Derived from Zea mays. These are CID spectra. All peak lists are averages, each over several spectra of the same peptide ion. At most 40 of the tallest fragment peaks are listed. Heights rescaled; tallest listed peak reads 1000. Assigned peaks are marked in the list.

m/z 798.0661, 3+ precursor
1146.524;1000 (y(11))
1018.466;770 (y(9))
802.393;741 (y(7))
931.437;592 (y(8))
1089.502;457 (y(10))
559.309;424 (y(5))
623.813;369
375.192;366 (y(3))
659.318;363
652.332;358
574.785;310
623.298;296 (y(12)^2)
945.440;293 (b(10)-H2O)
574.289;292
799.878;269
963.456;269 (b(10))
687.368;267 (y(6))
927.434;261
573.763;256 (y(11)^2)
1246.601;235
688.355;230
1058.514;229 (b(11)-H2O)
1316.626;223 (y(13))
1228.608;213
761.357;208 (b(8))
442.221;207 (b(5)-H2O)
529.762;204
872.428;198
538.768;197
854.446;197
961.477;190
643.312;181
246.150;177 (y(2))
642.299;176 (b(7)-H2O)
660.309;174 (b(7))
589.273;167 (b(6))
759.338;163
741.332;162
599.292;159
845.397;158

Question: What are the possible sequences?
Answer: SVATTEATTTIAVGASEDQALEAR, probability 99%

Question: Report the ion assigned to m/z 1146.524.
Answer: m/z: 1146.524 | Ion: y(11) | Description: the last 11 residues (GASEDQALEAR), charge 1+

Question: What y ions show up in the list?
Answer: y2, y3, y5, y6, y7, y8, y9, y10, y11, y12 and y13.

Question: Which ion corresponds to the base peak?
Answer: It is y(11) at m/z 1146.524: the last 11 residues (GASEDQALEAR), charge 1+.

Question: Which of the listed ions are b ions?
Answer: b6, b7, b8 and b10.